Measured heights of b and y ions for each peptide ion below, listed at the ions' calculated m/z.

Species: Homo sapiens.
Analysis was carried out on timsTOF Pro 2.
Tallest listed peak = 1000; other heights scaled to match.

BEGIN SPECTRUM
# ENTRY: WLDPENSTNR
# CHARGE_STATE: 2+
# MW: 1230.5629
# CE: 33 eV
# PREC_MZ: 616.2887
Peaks
289.16=254 "y2", 390.21=505 "y3", 415.20=495 "b3", 591.28=876 "y5", 720.33=316 "y6", 817.38=1000 "y7"
932.41=759 "y8", 1045.49=489 "y9"
END SPECTRUM

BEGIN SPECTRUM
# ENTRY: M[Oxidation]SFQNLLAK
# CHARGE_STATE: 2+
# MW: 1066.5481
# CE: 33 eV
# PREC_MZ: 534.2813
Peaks
235.07=342 "b2", 331.23=510 "y3", 382.14=466 "b3", 444.32=373 "y4", 510.20=404 "b4", 558.36=523 "y5"
624.24=298 "b5", 686.42=1000 "y6", 737.33=355 "b6", 833.49=469 "y7", 850.41=339 "b7", 920.52=285 "y8"
END SPECTRUM

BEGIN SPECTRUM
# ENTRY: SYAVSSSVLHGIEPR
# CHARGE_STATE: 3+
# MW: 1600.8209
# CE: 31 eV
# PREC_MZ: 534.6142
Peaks
251.10=398 "b2", 272.17=681 "y2", 322.14=298 "b3", 354.69=379 "y6++", 504.29=370 "y9++", 514.30=363 "y4"
547.80=574 "y10++", 571.32=572 "y5", 591.32=465 "y11++", 601.31=270 "b12++", 640.85=533 "y12++", 676.37=1000 "y13++"
708.38=521 "y6", 821.46=281 "y7", 920.53=214 "y8", 1007.56=156 "y9", 1094.60=123 "y10", 1181.63=214 "y11"
END SPECTRUM